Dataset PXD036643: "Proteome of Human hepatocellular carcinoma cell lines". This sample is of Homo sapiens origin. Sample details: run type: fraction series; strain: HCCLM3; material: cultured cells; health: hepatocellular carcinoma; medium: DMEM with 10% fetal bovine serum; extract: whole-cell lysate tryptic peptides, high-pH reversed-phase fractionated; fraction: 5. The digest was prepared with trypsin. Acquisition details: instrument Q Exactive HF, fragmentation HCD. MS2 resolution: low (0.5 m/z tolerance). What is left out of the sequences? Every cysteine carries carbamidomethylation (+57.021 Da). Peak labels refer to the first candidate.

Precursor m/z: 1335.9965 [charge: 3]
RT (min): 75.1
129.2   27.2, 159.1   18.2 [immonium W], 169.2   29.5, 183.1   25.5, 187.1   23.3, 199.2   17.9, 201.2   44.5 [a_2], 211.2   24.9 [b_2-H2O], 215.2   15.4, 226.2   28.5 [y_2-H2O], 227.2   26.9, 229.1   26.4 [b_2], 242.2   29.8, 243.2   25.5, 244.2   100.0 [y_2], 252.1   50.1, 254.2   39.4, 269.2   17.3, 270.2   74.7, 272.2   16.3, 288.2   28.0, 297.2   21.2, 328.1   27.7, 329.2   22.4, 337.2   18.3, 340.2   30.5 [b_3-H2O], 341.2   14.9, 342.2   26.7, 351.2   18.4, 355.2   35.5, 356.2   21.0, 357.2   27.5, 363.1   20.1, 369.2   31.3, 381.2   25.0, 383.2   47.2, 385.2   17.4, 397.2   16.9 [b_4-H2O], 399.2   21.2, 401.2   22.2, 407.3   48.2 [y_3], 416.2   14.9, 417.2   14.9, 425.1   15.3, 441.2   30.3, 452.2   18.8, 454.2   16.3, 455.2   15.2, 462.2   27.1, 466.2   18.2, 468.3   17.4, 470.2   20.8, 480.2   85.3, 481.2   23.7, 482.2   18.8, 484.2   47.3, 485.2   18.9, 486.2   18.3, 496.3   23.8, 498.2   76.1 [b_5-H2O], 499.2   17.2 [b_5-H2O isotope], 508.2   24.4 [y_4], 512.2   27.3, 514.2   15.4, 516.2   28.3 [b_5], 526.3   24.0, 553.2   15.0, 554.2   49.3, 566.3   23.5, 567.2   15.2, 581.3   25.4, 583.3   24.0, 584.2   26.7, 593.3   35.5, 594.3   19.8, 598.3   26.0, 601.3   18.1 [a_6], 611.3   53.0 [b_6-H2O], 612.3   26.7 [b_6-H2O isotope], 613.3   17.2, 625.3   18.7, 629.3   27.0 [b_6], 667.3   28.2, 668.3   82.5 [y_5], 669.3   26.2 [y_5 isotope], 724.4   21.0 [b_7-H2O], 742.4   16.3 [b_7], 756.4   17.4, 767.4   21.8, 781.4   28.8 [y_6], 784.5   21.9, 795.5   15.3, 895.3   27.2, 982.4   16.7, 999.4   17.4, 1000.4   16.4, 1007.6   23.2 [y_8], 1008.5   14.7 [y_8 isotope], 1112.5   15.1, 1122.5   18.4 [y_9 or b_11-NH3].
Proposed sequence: EVEGTLLQPATVDNWSQIQSFEAKPDDLLICTYPK [probable, 90%]
PTMs: only the fixed ones; Molecular formula: C179H277N43O59S; Precursor error: -1.0 ppm; Matched intensity: 31%; Cleavages seen: 10 of 34; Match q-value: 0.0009; Source protein: Sulfotransferase 1C2 (SULT1C2, O00338); Residues whose order the peaks leave open: E1-V2, E3-T5, Q8-D27, P34-K35